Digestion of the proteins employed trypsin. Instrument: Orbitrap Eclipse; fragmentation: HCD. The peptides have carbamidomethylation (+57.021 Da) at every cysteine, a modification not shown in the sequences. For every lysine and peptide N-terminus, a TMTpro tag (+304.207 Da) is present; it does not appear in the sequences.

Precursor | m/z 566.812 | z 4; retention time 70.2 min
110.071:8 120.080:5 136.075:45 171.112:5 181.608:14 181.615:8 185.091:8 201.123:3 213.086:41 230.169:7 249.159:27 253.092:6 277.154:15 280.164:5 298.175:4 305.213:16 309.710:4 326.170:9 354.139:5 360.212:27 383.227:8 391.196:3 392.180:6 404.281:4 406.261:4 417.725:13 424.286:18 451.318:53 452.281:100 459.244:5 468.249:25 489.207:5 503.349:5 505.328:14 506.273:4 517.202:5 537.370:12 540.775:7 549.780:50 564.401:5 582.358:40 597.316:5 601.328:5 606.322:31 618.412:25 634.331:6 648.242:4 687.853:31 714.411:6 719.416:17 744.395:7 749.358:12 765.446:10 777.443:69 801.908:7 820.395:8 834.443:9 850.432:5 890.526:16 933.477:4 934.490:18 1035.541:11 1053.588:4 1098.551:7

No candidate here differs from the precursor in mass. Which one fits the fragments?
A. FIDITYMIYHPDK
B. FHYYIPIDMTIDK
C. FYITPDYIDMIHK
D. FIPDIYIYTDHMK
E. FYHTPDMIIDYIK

D
The number of matched b and y ions is 3 for A, 2 for B, 2 for C, 18 for D and 3 for E.

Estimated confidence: 99%
Peak assignments: 451.318 (y1) | 582.358 (y2) | 719.416 (y3) | 360.212 (y3++) | 834.443 (y4) | 417.725 (y4++) | 468.249 (y5++) | 1098.551 (y6) | 549.780 (y6++) | 606.322 (y7++) | 687.853 (y8++) | 744.395 (y9++) | 801.908 (y10++) | 850.432 (y11++) | 452.281 (b1) | 777.443 (b4) | 890.526 (b5) | 1053.588 (b6) | 459.244 (y5-H2O++) | 540.775 (y6-H2O++) | 597.316 (y7-H2O++) | 424.286 (a1) | 537.370 (a2) | 185.091 (int PD-CO) | 213.086 (int PD) | 249.159 (int IY-CO) | 253.092 (int DH) | 277.154 (int IY) | 326.170 (int IPD) | 354.139 (int TDH) | 392.180 (int DIY) | 517.202 (int YTDH) | 110.071 (immonium H) | 120.080 (immonium F) | 136.075 (immonium Y) | 305.213 (tag ion)